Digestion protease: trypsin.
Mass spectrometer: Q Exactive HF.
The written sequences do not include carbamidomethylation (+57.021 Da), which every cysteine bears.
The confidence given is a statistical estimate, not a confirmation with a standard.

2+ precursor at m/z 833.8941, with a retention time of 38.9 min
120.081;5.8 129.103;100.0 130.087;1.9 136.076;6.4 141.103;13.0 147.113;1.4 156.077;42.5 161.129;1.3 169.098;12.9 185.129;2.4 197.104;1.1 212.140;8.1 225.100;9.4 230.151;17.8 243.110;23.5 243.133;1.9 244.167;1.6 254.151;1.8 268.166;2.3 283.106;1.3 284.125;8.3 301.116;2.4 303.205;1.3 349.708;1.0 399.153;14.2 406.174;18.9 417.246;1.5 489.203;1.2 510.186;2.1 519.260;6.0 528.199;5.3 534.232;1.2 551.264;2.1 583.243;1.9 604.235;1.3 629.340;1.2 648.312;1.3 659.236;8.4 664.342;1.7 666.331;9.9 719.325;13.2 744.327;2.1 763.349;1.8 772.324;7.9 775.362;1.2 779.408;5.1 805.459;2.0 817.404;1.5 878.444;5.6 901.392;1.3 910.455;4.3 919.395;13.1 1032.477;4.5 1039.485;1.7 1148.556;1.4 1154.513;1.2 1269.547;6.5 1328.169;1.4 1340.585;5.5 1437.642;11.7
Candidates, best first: {"TKPADDEMLFIYSH": 0.99}
Modified residues: none
Theoretical neutral mass: 1665.7709 Da
Precursor mass error: +1.7 ppm
Intensity explained: 59%
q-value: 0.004
Measured neutral mass: 1665.774 Da
Specificity: one end was not made by the enzyme
Residues whose order the peaks leave open: T1-K2
Annotation:
156.077: y1
243.110: y2
406.174: y3
519.260: y4
666.331: y5
779.408: y6
910.455: y7
1039.485: y8
1154.513: y9
1269.547: y10
1340.585: y11
1437.642: y12
719.325: y12^2+
230.151: b2
225.100: y2-H2O
648.312: y5-H2O
212.140: b2-H2O
141.103: internal-PA-CO
169.098: internal-PA
284.125: internal-PAD
399.153: internal-PADD
489.203: internal-DEML
528.199: internal-PADDE
659.236: internal-PADDEM
120.081: Imm-F
136.076: Imm-Y